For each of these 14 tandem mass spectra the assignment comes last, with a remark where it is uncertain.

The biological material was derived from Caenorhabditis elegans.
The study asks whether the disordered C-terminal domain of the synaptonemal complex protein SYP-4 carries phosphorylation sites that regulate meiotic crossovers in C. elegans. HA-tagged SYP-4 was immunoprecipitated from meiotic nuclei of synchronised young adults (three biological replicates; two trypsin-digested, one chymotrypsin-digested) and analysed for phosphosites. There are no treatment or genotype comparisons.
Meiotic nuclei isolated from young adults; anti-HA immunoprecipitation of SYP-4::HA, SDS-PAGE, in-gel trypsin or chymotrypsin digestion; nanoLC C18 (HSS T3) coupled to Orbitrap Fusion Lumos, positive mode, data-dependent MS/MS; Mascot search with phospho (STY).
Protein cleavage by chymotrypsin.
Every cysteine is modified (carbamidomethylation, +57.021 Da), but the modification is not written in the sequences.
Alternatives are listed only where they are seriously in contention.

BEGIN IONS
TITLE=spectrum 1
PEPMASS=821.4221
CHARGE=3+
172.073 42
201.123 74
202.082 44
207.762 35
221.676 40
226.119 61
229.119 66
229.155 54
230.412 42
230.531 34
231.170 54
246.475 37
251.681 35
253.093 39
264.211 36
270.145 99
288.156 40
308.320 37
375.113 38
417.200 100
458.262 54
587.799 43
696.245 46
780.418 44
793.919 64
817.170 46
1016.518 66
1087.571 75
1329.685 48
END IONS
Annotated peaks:
ion	m/z
y2+	231.170
b3-H2O+	270.145
b3+	288.156
b4+	417.200
internal KEVT	458.262
b15++	793.919
b10+	1016.518
b11+	1087.571
b13+	1329.685
Call: STVEISGVKDAIEKEVTDENSVL (highly likely, 90%)
Formula: C104H176N26O42; Mass error: +0.4 ppm; Measured neutral mass: 2461.244 Da

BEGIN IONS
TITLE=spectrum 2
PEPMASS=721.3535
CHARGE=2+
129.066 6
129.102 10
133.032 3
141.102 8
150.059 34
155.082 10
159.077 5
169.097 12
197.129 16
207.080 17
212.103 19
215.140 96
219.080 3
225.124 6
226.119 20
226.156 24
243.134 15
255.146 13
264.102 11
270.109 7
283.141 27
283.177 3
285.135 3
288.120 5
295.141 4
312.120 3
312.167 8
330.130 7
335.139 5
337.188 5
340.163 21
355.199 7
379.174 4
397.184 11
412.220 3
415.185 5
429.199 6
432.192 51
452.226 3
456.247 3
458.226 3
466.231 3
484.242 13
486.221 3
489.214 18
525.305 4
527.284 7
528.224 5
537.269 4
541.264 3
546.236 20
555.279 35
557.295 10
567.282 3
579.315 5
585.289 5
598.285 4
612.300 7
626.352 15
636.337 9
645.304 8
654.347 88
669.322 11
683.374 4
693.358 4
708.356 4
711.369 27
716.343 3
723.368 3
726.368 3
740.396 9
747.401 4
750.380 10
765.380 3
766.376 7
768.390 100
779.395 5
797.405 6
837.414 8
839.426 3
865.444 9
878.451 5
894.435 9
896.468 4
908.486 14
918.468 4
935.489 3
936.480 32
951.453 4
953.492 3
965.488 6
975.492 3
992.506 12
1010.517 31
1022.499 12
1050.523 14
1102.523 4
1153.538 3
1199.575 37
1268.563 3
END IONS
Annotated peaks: no ion series assigned
Call: none found
Measured neutral mass: 1440.692 Da

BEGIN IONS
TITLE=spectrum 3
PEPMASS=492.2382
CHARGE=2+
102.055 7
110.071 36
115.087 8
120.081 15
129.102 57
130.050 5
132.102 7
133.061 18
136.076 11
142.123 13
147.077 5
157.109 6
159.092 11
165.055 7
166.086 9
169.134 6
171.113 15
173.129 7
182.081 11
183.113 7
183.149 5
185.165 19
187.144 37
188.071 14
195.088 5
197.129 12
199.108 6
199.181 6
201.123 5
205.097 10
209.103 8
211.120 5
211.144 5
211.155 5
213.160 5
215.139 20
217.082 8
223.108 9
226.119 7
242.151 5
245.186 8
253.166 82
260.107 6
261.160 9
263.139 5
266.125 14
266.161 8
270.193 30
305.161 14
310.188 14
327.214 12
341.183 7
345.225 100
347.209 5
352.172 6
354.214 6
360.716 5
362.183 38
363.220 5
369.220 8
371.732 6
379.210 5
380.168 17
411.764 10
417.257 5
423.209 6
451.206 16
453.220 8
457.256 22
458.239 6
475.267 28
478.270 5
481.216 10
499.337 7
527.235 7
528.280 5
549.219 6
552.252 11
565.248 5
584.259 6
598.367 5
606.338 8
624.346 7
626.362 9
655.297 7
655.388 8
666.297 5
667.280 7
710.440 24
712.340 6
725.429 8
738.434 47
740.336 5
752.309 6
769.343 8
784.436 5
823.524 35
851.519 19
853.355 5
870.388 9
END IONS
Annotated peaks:
ion	m/z
Imm-H	110.071
Imm-W	159.092
a2+	187.144
b2-H2O+	197.129
y1+	205.097
b2+	215.139
y4+	527.235
y5+	584.259
y6+	655.297
y7-NH3+	752.309
y7+	769.343
y8-NH3+	853.355
y8+	870.388
Call: ITNAGHANW (highly likely, 90%)
Formula: C43H62N14O13; Mass error: -0.2 ppm; Measured neutral mass: 982.462 Da

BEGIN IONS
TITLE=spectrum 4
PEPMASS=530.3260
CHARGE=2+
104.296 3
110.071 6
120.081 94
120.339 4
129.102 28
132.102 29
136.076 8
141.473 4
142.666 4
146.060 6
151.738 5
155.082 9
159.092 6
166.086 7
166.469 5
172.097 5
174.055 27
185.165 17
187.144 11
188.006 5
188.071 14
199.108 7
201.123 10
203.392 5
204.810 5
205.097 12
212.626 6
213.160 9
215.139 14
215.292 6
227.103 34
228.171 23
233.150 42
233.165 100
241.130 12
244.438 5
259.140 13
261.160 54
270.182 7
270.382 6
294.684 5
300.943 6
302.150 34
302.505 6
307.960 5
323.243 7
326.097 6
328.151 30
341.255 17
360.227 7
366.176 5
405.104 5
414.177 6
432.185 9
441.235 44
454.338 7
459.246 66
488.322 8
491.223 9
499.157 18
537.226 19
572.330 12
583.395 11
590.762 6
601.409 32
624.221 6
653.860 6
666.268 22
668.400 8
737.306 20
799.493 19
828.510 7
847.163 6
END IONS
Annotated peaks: no ion series assigned
Call: unidentified
Measured neutral mass: 1058.637 Da

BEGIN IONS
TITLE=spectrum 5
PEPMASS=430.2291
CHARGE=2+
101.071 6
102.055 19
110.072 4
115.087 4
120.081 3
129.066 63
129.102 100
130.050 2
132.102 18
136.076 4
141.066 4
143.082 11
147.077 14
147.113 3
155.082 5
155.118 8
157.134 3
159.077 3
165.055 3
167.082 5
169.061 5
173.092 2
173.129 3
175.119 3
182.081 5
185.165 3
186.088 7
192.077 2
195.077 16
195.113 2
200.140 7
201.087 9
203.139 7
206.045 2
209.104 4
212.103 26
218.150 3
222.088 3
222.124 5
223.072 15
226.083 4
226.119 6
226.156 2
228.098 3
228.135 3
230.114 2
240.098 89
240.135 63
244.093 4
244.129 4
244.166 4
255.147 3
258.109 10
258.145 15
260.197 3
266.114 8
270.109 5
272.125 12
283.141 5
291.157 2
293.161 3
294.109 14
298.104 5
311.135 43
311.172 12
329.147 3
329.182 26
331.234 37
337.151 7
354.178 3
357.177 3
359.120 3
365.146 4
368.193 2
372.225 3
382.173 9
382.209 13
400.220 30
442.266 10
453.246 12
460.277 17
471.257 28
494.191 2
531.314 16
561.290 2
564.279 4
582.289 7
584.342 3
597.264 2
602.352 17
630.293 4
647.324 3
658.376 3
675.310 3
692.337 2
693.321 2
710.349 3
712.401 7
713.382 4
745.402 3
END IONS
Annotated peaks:
ion	m/z
Imm-Q	101.071
a1+	102.055
y1+	132.102
y2+	203.139
a2+	230.114
b2-H2O+	240.098
b2+	258.109
internal AAE	272.125
b3-H2O+	311.135
internal AEK-H2O	311.172
b3+	329.147
internal AEK	329.182
y3+	331.234
b4-H2O+	382.173
internal AAEK	400.220
y4-H2O+	442.266
y4+	460.277
y5+	531.314
y6-H2O+	584.342
y6+	602.352
b7-H2O+	710.349
y7-H2O+	712.401
y7-NH3+	713.382
Call: EQAAEKAL (almost certain, 98%)
Formula: C36H62N10O14; Mass error: -1.2 ppm; Measured neutral mass: 858.444 Da

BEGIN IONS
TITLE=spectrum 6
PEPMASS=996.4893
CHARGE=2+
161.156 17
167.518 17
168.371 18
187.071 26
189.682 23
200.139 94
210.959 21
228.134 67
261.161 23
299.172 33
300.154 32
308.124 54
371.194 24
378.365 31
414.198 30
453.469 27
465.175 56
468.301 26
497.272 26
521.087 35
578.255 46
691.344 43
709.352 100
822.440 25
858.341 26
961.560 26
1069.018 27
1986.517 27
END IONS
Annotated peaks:
ion	m/z
internal AD	187.071
a2+	200.139
b2+	228.134
b3+	299.172
internal IAD	300.154
internal ADIA	371.194
b4+	414.198
internal PDHD	465.175
y4+	497.272
internal PDHDL	578.255
y6-H2O+	691.344
y6+	709.352
y7+	822.440
Call: NIADIASQNDQLPDHDLL (highly likely, 90%)
Formula: C84H134N24O32; Mass error: +2.2 ppm; Measured neutral mass: 1990.964 Da

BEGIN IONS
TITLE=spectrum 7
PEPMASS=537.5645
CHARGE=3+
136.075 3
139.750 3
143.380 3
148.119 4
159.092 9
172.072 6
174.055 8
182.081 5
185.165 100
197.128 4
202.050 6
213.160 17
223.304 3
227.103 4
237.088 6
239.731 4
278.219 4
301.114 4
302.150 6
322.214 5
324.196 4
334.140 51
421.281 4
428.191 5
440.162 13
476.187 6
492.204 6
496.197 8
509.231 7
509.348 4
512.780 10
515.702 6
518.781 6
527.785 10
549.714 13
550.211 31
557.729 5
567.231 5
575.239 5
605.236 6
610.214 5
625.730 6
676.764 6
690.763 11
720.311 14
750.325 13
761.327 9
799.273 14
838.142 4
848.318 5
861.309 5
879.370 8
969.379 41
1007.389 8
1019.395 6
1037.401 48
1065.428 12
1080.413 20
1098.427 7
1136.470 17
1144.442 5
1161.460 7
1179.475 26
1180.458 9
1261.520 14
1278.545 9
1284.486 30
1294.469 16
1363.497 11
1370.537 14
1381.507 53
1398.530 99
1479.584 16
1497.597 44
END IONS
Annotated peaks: no ion series assigned
Call: none found
Measured neutral mass: 1609.672 Da

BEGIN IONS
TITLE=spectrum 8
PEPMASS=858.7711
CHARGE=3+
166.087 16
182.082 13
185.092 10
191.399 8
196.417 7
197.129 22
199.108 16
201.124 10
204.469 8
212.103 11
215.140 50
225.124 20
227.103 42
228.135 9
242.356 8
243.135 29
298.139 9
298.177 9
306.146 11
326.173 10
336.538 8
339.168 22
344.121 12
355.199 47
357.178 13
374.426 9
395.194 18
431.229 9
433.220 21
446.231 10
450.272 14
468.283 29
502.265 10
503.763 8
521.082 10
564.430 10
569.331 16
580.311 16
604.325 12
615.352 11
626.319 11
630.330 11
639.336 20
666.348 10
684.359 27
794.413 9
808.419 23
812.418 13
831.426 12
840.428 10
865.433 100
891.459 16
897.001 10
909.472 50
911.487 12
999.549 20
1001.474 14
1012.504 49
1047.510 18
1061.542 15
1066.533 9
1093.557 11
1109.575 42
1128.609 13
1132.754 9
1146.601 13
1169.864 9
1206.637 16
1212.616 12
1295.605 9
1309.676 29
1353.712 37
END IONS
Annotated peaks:
ion	m/z
y1+	182.082
a2+	215.140
b2-H2O+	225.124
b2+	243.135
internal PAE	298.139
internal VTP	298.177
b3-H2O+	339.168
internal PEK	355.199
b3+	357.178
internal PPAE	395.194
y7++	433.220
internal PEKL	468.283
internal FPEK	502.265
internal PEKLT	569.331
internal PPAEGK	580.311
y5+	639.336
internal PEKLTD	684.359
y7+	865.433
y8+	1012.504
b10-H2O+	1047.510
y20++	1109.575
y10+	1212.616
y11+	1309.676
Call: ELNPPAEGKEVTPSLFPEKLTDY (highly likely, 90%)
Formula: C117H180N26O39; Mass error: +0.5 ppm; Measured neutral mass: 2573.291 Da

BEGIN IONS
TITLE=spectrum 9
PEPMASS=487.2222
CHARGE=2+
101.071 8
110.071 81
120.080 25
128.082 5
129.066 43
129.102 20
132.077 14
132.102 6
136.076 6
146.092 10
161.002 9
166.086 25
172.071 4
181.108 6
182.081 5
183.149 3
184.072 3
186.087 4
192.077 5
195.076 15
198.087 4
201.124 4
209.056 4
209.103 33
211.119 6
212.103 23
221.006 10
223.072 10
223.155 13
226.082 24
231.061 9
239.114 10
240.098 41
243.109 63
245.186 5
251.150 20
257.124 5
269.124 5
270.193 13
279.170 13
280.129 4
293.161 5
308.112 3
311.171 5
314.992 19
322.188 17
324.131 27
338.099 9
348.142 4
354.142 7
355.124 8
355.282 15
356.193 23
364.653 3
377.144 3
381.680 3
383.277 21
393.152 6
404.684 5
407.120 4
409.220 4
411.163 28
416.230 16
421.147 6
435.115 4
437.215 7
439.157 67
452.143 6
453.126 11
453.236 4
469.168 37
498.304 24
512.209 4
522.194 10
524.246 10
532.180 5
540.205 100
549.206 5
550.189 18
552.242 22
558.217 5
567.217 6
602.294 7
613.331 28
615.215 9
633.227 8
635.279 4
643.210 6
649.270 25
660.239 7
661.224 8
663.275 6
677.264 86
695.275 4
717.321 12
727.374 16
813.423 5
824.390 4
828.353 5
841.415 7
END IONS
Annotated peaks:
ion	m/z
a1+	101.071
Imm-H	110.071
Imm-F	120.080
y1+	166.086
b2-H2O+	239.114
b2-NH3+	240.098
b2+	257.124
y2+	279.170
internal AHI	322.188
internal DAH	324.131
b6++	348.142
b3-H2O+	354.142
b3-NH3+	355.124
b7++	404.684
y3+	416.230
internal DAHI	437.215
internal DDAH	439.157
b4-H2O+	469.168
b5-H2O+	540.205
b5+	558.217
y5+	602.294
b6-H2O+	677.264
b6+	695.275
y6+	717.321
y7-NH3+	828.353
Call: QQDDAHIF (highly likely, 90%)
Formula: C42H60N12O15; Mass error: -0.3 ppm; Measured neutral mass: 972.430 Da

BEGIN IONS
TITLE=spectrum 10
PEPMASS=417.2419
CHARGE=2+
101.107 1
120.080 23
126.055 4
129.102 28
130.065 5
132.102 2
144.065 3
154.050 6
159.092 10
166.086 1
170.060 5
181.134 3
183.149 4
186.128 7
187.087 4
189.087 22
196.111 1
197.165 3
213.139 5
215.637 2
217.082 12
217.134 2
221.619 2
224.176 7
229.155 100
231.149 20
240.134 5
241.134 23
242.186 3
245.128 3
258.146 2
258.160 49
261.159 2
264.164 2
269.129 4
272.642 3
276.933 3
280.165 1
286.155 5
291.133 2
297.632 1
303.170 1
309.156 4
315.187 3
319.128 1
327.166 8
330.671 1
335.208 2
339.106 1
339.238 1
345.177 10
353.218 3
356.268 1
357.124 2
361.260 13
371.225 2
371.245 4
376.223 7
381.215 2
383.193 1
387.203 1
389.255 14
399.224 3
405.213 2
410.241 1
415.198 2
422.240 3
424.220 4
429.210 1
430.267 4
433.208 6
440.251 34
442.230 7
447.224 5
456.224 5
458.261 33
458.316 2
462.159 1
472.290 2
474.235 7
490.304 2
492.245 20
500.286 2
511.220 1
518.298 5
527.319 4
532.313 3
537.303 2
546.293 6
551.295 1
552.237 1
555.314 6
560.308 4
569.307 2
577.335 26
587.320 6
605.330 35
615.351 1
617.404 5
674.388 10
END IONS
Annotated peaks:
ion	m/z
Imm-K	101.107
Imm-F	120.080
y1+	132.102
a2+	189.087
b2+	217.082
internal FP-CO	217.134
y2+	229.155
internal EK-H2O	240.134
internal KL	242.186
internal FP	245.128
internal EK	258.146
internal LF	261.159
b5++	303.170
b3-H2O+	327.166
b3+	345.177
y3+	376.223
internal KLF	389.255
a4+	430.267
b4-H2O+	440.251
b4+	458.261
internal EKLF	518.298
a5+	577.335
b5-H2O+	587.320
b5+	605.330
y5+	617.404
Call: SEKLFPL (more likely than not, 70%)
Measured neutral mass: 832.469 Da

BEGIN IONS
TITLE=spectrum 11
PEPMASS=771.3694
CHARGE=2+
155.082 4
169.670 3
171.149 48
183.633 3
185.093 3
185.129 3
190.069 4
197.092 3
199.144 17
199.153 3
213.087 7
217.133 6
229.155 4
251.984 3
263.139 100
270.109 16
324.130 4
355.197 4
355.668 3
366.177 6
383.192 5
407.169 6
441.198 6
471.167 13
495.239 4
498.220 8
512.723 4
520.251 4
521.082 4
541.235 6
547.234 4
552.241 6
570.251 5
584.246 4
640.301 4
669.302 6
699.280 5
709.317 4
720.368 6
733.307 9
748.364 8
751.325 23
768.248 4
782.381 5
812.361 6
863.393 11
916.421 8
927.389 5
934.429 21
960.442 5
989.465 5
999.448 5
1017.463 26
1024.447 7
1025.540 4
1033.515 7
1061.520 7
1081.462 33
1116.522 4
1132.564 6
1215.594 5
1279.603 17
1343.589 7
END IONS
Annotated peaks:
ion	m/z
a2+	171.149
b2+	199.144
y2+	263.139
internal GPD	270.109
internal HDA	324.130
internal DIH	366.177
internal GPDL	383.192
internal PDLD	441.198
internal HDAM(ox)	471.167
b12++	640.301
y6-CH4SO+	669.302
y6+	733.307
y7-CH4SO+	782.381
b10+	1061.520
b11+	1132.564
b12-CH4SO+	1215.594
b12+	1279.603
y12+	1343.589
Call: VVGPDLDIHDAM(ox)PF (more likely than not, 75%)
Measured neutral mass: 1540.724 Da

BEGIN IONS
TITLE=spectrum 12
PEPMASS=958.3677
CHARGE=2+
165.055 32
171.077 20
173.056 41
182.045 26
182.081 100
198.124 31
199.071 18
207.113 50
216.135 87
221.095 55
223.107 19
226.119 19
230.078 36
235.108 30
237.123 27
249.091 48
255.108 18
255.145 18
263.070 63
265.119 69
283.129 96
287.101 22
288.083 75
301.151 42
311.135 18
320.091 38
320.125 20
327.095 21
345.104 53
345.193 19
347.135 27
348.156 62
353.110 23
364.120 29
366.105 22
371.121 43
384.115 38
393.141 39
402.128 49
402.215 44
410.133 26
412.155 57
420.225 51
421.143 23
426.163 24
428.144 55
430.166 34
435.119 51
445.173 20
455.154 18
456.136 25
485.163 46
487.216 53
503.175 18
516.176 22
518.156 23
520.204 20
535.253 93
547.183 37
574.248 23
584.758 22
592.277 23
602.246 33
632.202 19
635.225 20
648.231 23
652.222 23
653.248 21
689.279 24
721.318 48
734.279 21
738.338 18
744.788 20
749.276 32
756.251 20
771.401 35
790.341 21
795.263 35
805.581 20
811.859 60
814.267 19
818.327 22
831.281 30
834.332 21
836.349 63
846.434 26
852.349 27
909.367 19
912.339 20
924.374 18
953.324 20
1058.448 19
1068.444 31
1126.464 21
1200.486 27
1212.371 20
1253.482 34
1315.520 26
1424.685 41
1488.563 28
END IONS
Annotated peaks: no ion series assigned
Call: no reliable match
Measured neutral mass: 1914.721 Da

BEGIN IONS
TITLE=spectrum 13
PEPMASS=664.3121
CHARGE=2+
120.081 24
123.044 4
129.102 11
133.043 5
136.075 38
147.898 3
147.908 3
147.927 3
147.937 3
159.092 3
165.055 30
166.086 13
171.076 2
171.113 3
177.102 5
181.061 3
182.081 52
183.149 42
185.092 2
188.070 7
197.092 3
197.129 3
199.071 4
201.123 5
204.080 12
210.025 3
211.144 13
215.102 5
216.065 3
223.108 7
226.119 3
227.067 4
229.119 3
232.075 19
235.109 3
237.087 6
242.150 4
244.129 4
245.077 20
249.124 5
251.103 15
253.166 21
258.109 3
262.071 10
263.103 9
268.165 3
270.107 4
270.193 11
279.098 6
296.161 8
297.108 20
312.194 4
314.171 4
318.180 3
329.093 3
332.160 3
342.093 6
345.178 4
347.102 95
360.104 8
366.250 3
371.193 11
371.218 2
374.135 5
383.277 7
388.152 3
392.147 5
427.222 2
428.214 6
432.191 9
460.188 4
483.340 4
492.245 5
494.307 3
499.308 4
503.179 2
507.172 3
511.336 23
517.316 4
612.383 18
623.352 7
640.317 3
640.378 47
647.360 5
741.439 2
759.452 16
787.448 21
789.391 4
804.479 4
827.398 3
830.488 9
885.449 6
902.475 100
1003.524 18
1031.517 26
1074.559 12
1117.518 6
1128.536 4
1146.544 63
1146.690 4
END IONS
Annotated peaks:
ion	m/z
Imm-F	120.081
Imm-Y	136.075
y1+	182.081
internal DE-H2O	227.067
internal FD-CO	235.109
internal IQ	242.150
internal DE	245.077
b2-NH3+	253.166
internal QE	258.109
internal FD	263.103
b2+	270.193
y2-H2O+	279.098
y2+	297.108
internal DED-H2O	342.093
internal DED	360.104
b3-NH3+	366.250
internal IQE	371.193
internal EFD-H2O	374.135
b3+	383.277
internal EFD	392.147
a4+	483.340
b4-NH3+	494.307
internal FDED	507.172
b4+	511.336
a5+	612.383
b5-NH3+	623.352
b5+	640.378
a6+	759.452
b6+	787.448
b7-NH3+	885.449
b7+	902.475
a8+	1003.524
b8+	1031.517
b9-H2O+	1128.536
b9+	1146.544
Call: IRIQEFDEDY (almost certain, 99%)
Formula: C59H86N14O21; Mass error: +0.3 ppm; Measured neutral mass: 1326.610 Da

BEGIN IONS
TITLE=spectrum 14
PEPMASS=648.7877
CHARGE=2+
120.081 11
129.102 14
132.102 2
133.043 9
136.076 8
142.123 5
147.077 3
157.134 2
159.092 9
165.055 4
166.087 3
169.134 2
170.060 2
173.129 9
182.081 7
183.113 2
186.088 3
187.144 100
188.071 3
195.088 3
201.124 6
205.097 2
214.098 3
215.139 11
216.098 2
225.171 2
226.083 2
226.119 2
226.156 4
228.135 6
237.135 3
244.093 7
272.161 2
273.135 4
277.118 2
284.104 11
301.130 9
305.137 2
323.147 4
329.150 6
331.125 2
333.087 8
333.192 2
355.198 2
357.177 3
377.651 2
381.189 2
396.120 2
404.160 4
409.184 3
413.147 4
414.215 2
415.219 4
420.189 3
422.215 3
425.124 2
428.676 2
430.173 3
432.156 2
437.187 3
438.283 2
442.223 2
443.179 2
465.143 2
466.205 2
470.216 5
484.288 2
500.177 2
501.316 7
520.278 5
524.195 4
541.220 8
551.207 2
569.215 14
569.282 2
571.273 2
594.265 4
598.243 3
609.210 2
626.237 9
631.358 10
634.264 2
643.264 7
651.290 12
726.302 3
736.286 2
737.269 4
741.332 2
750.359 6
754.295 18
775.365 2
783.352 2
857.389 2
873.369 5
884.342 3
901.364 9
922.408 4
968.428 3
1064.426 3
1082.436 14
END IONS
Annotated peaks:
ion	m/z
Imm-F	120.081
Imm-C(cam)	133.043
Imm-Y	136.076
y1+	182.081
a2+	187.144
b2+	215.139
internal HGQ	323.147
y2+	329.150
internal CGD	333.087
internal GDVH	409.184
internal VHGQ	422.215
internal CGDV	432.156
internal HGQF	470.216
y5-NH3+	634.264
y5+	651.290
y6+	750.359
b7+	783.352
y8+	922.408
b9+	968.428
y9-H2O+	1064.426
y9+	1082.436
Call: TICGDVHGQFY (almost certain, 98%)
Formula: C57H81N15O18S; Mass error: +0.3 ppm; Measured neutral mass: 1295.561 Da